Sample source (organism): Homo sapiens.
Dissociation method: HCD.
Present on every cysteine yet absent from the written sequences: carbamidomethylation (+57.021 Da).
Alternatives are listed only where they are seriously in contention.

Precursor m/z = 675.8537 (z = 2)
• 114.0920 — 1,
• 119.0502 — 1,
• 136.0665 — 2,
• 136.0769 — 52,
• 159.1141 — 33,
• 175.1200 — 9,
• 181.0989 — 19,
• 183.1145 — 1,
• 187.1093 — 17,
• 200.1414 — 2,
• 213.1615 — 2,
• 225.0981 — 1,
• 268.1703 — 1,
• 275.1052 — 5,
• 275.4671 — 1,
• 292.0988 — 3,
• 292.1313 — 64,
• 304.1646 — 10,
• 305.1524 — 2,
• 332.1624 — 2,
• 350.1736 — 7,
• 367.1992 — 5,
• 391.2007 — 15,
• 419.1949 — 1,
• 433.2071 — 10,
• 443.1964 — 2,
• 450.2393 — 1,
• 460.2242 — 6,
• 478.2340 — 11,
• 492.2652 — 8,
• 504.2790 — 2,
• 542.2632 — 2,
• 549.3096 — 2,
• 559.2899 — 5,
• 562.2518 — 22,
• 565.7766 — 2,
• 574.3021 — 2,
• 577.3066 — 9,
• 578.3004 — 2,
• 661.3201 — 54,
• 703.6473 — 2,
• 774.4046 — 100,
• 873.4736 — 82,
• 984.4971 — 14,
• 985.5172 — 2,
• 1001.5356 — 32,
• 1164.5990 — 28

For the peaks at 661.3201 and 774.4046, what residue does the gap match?
The spacing comes out at 113.0845. That corresponds to leucine or isoleucine (L/I), residue mass 113.0841.

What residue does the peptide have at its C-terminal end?
Arginine (R).

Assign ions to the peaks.
y1 +R = 175.1200, y2 +E = 304.1646, y3 +E = 433.2071, y4 +E = 562.2518, y5 +V = 661.3201, y6 +I = 774.4046, y7 +V = 873.4736, y8 +Q = 1001.5356, y9 +Y = 1164.5990, b2 +SV = 187.1093, b3 +Y = 350.1736, b4 +Q = 478.2340, b5 +V = 577.3066, y8-H2O^2+ = 492.2652, b3-H2O = 332.1624, b4-H2O = 460.2242, b5-H2O = 559.2899, a2 = 159.1141, a4 = 450.2393, a5 = 549.3096, internal VI = 213.1615, internal YQ = 292.1313, internal VYQ = 391.2007, imm(Y) = 136.0769

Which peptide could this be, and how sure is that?
1. SVYQVIVEEER, very high, 99%